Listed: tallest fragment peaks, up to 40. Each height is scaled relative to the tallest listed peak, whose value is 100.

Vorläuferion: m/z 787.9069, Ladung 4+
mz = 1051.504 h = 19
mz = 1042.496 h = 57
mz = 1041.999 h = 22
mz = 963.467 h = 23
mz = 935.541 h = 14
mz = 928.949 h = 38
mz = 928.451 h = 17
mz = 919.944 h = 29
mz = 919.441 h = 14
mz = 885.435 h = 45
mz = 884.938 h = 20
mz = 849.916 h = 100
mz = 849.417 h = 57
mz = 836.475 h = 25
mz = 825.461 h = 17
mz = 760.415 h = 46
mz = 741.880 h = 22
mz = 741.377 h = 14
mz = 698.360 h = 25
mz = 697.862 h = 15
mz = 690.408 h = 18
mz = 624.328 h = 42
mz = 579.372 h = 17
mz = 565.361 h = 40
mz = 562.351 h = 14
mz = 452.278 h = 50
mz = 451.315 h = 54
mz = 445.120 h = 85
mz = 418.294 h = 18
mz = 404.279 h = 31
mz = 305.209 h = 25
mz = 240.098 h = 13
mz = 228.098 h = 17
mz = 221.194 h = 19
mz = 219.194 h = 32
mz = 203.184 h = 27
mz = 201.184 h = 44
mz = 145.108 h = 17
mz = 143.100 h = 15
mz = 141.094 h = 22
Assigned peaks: b(13)^2+ M+1 at 849.916 | b(18)-17^2+ at 1042.496 | b(13)^2+ at 849.417 | y(1) at 451.315 | b(9)^2+ at 624.328 | b(1) at 404.279 | b(15)-17^2+ at 919.944 | whole tag at 305.209 | y(4) at 836.475 | b(18)-18^2+ at 1041.999 | b(11)^2+ M+1 at 741.880 | b(14)^2+ at 884.938 | y(3)-17 at 690.408 | b(15)^2+ at 928.451 | y(2) at 579.372 | b(10)^2+ at 697.862 | b(15)-18^2+ at 919.441 | b(11)^2+ at 741.377 | y(5) at 935.541 | y(2)-17 at 562.351
Call: (itraq8)-VSSTERPADFSTDASSASLVEQQK(itraq8) - 0.90
PTMs: an iTRAQ 8-plex tag on the N-terminus and an iTRAQ 8-plex tag on K24
Molecular formula: C119[13C]14H218N36[15N]2O49
Monoisotopic mass: 3147.6145 Da
Precursor error: -5.1 ppm
Matched intensity: 50%
Cleavages seen: 11 of 23
Protein match: Death-inducer obliterator 1 (Dido1, A0A8I5ZXE0)
Precursor neutral mass: 3147.598 Da
Order not shown by the fragments: S2-D9, T12-D13, S16-L19, E21-Q22

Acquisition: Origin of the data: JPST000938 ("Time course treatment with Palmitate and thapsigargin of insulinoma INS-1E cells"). Species: Rattus rattus. Proteins digested, iTRAQ 8-plex labelled, pooled, fractionated by liquid chromatography (fractions each run separately), analysed by LC-MS/MS on LTQ Orbitrap Velos. The protease used was trypsin. Instrument: LTQ Orbitrap Velos, HCD.